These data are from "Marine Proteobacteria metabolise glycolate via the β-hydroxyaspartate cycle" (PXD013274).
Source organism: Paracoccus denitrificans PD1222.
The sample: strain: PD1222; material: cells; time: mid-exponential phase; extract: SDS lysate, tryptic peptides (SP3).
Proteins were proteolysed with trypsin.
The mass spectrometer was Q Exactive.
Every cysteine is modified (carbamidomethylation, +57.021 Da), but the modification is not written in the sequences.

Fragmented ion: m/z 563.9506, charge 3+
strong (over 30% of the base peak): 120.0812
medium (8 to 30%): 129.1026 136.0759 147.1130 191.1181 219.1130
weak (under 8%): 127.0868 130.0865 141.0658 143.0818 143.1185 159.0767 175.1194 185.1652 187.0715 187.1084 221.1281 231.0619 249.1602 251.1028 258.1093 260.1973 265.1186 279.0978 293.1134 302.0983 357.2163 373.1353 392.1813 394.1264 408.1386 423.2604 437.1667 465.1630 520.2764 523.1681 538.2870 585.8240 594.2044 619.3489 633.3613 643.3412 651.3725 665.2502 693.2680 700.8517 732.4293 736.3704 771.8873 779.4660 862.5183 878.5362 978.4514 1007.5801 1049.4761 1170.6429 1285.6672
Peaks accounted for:
147.1130,y_1
260.1973,y_2
423.2604,y_3
538.2870,y_4
651.3725,y_5
779.4660,y_6
878.5362,y_7
1007.5801,y_8
1170.6429,y_9
585.8240,y_9^2
1285.6672,y_10
643.3412,y_10^2
700.8517,y_11^2
736.3704,y_12^2
771.8873,y_13^2
219.1130,b_2
129.1026,y_1-H2O
130.0865,y_1-NH3
520.2764,y_4-H2O
633.3613,y_5-H2O
191.1181,a_2
143.0818,internal-AA
159.0767,internal-AD-CO
187.0715,internal-AD
231.0619,internal-DD
251.1028,internal-DY-CO
258.1093,internal-AAD
265.1186,internal-YE-CO
279.0978,internal-DY
293.1134,internal-YE
302.0983,internal-ADD
357.2163,internal-EVK
373.1353,internal-AADD
392.1813,internal-YEV
394.1264,internal-DDY
408.1386,internal-DYE
465.1630,internal-ADDY
523.1681,internal-DDYE
120.0812,immonium F
136.0759,immonium Y
Best candidate: FAADDYEVKLDYLK
Assignment confidence: 0.99
Elemental formula: C79H116N16O25
Intensity explained: 91%
Bonds covered: 13 of 13
Protein: Periplasmic binding protein (Pden_2980, A1B6B9)
Residues: 275-288
Organism: Paracoccus denitrificans
Neutral mass: 1688.830 Da